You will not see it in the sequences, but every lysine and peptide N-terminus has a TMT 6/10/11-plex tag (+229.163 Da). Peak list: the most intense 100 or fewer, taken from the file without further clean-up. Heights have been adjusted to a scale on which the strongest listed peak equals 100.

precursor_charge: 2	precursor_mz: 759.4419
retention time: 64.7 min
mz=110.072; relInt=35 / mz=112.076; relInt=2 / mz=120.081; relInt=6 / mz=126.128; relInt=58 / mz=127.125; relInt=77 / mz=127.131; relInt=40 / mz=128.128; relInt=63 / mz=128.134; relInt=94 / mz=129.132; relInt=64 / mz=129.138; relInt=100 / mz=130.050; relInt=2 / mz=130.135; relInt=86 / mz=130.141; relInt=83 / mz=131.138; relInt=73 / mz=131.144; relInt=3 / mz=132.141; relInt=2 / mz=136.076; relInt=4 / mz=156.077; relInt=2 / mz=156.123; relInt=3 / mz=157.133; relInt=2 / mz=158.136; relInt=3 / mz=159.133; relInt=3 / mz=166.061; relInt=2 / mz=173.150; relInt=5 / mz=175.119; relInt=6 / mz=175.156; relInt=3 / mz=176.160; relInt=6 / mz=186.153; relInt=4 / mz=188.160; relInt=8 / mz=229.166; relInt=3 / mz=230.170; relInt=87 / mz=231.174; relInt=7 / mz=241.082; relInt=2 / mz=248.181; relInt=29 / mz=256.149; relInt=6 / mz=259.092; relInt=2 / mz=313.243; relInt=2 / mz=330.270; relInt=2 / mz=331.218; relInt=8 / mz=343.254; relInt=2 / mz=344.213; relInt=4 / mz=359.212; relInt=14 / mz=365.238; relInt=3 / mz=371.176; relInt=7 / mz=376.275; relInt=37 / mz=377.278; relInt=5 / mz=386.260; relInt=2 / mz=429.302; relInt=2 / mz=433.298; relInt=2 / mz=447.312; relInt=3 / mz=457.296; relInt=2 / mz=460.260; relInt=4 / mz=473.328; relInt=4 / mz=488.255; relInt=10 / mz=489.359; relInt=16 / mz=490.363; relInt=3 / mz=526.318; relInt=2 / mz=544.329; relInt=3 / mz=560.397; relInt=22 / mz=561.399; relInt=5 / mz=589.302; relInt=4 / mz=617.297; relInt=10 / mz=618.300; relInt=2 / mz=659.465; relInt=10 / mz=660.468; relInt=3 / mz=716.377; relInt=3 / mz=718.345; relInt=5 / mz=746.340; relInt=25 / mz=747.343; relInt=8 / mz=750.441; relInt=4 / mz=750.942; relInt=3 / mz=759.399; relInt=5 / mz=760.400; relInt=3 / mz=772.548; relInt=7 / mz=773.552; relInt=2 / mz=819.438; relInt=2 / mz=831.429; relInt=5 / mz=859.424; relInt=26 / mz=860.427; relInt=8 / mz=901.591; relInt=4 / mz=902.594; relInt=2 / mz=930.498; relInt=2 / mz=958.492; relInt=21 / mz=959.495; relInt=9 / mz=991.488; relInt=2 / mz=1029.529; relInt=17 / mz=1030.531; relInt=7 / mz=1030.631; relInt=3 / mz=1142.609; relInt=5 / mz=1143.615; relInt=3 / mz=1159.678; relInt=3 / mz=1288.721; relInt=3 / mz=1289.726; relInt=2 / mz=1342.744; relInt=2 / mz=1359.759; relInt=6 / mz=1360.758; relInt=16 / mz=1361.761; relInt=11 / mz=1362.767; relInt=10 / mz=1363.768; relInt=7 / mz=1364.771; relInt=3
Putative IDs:
* EEEELVALK, 0.99
Backbone bonds with an ion: 8 of 8; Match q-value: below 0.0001; Neutral mass: 1516.869 Da
Fragment ions:
- reporter ion, 129.138
- reporter ion, 128.134
- whole tag, 230.170
- reporter ion, 130.135
- reporter ion, 130.141
- reporter ion, 127.125
- reporter ion, 131.138
- reporter ion, 129.132
- reporter ion, 128.128
- reporter ion, 126.128
- reporter ion, 127.131
- y1, 376.275
- b5, 859.424
- b4, 746.340
- y3, 560.397
- b6, 958.492
- b7, 1029.529
- y2, 489.359
- b1, 359.212
- y4, 659.465
- b2, 488.255
- b3, 617.297
- b6 M+1, 959.495
- a1, 331.218
- b5 M+1, 860.427
- b4 M+1, 747.343
- b7 M+1, 1030.531
- whole tag M+1, 231.174
- y5, 772.548
- y3 M+1, 561.399
- b8, 1142.609
- a4, 718.345
- a5, 831.429
- y1 M+1, 377.278
- a2, 460.260
- y6, 901.591
- a3, 589.302
- parent-H2O²⁺, 750.441
- parent-H2O²⁺ M+1, 750.942
- reporter ion, 131.144
- y7, 1030.631
- y2 M+1, 490.363
- y4 M+1, 660.468
- b8 M+1, 1143.615
- y8, 1159.678
- reporter ion M+1, 132.141
- y5 M+1, 773.552
- b3 M+1, 618.300
- int EE-H2O, 241.082
- a6, 930.498
- y6 M+1, 902.594
- int EE, 259.092

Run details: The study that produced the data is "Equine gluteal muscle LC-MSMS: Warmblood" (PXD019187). Taxon: Equus caballus. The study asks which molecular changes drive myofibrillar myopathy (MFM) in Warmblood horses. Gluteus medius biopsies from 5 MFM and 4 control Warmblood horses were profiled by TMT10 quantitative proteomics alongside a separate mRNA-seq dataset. Enzyme used for proteolysis: trypsin. The data come from Q Exactive HF.